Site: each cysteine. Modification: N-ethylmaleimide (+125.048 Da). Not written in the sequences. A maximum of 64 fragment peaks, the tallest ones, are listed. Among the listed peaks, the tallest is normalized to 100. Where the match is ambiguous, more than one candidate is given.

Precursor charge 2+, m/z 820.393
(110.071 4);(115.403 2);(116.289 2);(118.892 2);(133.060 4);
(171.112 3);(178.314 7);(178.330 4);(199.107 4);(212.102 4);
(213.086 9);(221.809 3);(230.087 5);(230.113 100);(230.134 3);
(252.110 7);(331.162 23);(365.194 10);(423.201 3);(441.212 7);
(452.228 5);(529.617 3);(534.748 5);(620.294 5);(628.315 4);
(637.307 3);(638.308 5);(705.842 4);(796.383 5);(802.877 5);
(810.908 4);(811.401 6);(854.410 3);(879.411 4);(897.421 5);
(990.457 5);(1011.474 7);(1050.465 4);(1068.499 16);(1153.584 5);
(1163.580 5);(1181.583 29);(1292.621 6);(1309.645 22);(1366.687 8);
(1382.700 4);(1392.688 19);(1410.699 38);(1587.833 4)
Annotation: immonium H (110.071), y1 (133.060), int(GI) (171.112), int(TP) (199.107), y2-H2O (212.102), y2-NH3 (213.086), y2 (230.113), b2 (252.110), y3 (331.162), b3 (365.194), y4-H2O (441.212), b4 (452.228), b10^2 (534.748), b5-H2O (620.294), b5 (638.308), b13^2 (705.842), b7 (796.383), parent-H2O^2 (811.401), b8-H2O (879.411), b8 (897.421), b9 (1011.474), b10-H2O (1050.465), b10 (1068.499), a11 (1153.584), b11-H2O (1163.580), b11 (1181.583), b12-NH3 (1292.621), b12 (1309.645), b13-H2O (1392.688), b13 (1410.699)
Assignment: HNISWGTTNGIQTPN
Estimated probability: 99%
Alternative assignments: none close
Modified residues: none; Elemental formula: C70H106N22O24; Matched intensity: 84%; Bonds covered: 12 of 14; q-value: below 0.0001; Neutral mass: 1638.771 Da; Cleavage: one end was not made by the enzyme; Residues whose order the peaks leave open: H1-N2, G6-T7

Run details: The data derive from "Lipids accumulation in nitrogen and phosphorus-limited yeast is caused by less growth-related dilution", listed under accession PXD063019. The study's record names Yarrowia lipolytica and Rhodotorula toruloides. Conditions of this sample: strain: IFO0880; material: cells; method: label-free data-dependent acquisition, Orbitrap Fusion Lumos. Protease: trypsin. Ion dissociation was performed by HCD.